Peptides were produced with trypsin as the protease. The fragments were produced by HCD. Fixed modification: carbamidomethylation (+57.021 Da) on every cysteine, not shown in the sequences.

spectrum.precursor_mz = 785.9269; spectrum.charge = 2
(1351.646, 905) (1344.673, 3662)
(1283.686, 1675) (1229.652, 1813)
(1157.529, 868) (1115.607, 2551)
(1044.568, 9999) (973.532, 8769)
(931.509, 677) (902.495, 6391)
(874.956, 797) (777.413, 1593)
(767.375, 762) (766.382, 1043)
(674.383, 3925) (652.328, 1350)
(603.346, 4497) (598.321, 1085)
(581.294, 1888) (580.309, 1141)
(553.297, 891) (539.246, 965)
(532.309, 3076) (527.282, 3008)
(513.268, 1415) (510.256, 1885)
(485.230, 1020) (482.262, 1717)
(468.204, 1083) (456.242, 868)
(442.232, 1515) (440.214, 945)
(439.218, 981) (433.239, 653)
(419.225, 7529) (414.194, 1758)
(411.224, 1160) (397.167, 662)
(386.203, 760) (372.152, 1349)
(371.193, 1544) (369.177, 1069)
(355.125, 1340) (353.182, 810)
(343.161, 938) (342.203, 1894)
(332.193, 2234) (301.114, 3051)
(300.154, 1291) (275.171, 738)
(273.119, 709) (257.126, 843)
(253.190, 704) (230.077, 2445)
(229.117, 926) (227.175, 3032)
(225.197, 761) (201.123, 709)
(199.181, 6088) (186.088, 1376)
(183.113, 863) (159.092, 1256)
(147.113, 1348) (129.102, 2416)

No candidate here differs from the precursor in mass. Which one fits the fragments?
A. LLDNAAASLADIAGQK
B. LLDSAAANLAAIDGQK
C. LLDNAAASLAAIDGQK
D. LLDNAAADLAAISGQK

Chosen: D (LLDNAAADLAAISGQK).

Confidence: very strong, 99%
Fragment ions: 129.102 y1-H2O; 147.113 y1; 183.113 internal IS-H2O; 186.088 internal NA; 199.181 a2; 201.123 internal IS; 227.175 b2; 229.117 internal LD; 230.077 internal DN; 257.126 internal NAA; 273.119 internal SGQ; 275.171 y2; 300.154 internal ADL; 301.114 internal DNA; 332.193 y3; 342.203 b3; 343.161 internal LDN; 371.193 internal AADL; 372.152 internal DNAA; 386.203 internal ISGQ; 419.225 y4; 439.218 b4-NH3; 456.242 b4; 510.256 b5-NH3; 527.282 b5; 532.309 y5; 580.309 b6-H2O; 581.294 b6-NH3; 598.321 b6; 603.346 y6; 652.328 b7-NH3; 674.383 y7; 777.413 parent-NH3++; 902.495 y9; 973.532 y10; 1044.568 y11; 1115.607 y12; 1229.652 y13; 1344.673 y14